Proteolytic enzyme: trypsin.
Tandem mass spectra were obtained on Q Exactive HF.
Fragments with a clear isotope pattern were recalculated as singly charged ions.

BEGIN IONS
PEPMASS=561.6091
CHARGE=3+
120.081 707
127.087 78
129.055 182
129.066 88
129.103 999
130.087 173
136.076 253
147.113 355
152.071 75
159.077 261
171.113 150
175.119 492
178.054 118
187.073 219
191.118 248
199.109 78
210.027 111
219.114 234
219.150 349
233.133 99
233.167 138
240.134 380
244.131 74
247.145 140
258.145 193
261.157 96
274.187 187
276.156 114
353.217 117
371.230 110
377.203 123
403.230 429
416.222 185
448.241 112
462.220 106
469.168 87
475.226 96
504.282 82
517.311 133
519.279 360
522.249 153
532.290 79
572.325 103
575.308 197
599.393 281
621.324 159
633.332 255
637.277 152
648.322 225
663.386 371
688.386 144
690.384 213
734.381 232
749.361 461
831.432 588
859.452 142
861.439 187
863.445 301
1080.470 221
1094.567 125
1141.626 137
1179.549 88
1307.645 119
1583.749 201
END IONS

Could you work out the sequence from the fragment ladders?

With a charge of 3+, the precursor at m/z 561.6091 amounts to 1681.805 Da as a neutral molecule.

y ladder as read from the C-terminus, with water plus a proton (19.018) as the base:
y1 147.113: +128.095 = K
y2 276.156: +129.043 = E
y3 377.203: +101.047 = T
y4 448.241: +71.038 = A
y5 519.279: +71.038 = A
y6 648.322: +129.043 = E
y7 749.361: +101.039 = T
y? 1080.470: +331.109 = a stretch of undetermined residues
y? 1179.549: +99.079 = V
y? 1307.645: +128.096 = K
y? 1583.749: +276.104 = maybe E + F; order not shown
From the final y ion to the full peptide (MH+): 99.06 = V

b series, N-terminal residue first, counted from a proton (1.007):
b2 247.145: +246.138 = maybe F + V; order not shown
b4 504.282: +257.137 = maybe E + K, or R + T; order not shown

The complement of y 1583.749 lies 147.07 from b 247.145: F
The complement of y 1307.645 lies 129.03 from b 247.145: E

These steps get as far as VFEKV[331.109]TEAATEK, leaving the gaps open.

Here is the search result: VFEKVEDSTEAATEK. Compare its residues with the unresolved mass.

331.109 Da is EDS, whose residues add up to 331.102.
Peptide mass: 1681.805 Da (calculated).

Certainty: almost certain
Fragment ions:
120.081 immonium F
129.103 y(1)-18
130.087 y(1)-17
147.113 y(1)
219.150 a(2)
244.131 b(4)-17^2
247.145 b(2)
258.145 y(2)-18
276.156 y(2)
377.203 y(3)
448.241 y(4)
504.282 b(4)
519.279 y(5)
648.322 y(6)
749.361 y(7)
1080.470 y(10)
1179.549 y(11)
1307.645 y(12)
1583.749 y(14)